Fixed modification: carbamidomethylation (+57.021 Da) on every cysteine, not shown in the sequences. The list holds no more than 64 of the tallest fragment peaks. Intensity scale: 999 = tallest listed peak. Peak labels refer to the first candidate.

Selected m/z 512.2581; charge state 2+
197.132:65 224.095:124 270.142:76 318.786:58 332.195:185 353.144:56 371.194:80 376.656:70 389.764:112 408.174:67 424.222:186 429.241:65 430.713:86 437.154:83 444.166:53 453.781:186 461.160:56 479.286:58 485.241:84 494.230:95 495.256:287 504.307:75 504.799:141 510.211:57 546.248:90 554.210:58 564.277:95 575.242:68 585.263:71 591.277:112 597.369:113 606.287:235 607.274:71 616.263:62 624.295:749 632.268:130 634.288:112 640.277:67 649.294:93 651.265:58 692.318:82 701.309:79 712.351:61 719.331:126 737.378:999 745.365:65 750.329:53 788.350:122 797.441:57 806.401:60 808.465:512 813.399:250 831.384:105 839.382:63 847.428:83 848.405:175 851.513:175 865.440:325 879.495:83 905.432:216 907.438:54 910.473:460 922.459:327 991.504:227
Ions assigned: {"332.195": "y3 +NAK", "495.256": "y4 +Y", "624.295": "y5 +E", "737.378": "y6 +L", "865.440": "y7 +Q", "922.459": "y8 +G", "692.318": "b6", "606.287": "y5-H2O", "607.274": "y5-NH3", "847.428": "y7-H2O", "848.405": "y7-NH3", "424.222": "y7-H2O 2+", "905.432": "y8-NH3", "788.350": "b7-H2O", "371.194": "int. QLE"}
ID: TGQLEYNAK
P(correct): 99%
Runners-up: none in contention
Modifications: none
Calculated mass: 1022.5033 Da
Bond coverage: 6 of 8
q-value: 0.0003
Neutral mass: 1022.502 Da
Order taken from the database: N7-K9

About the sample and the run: Digest: trypsin. Data acquired on timsTOF Pro.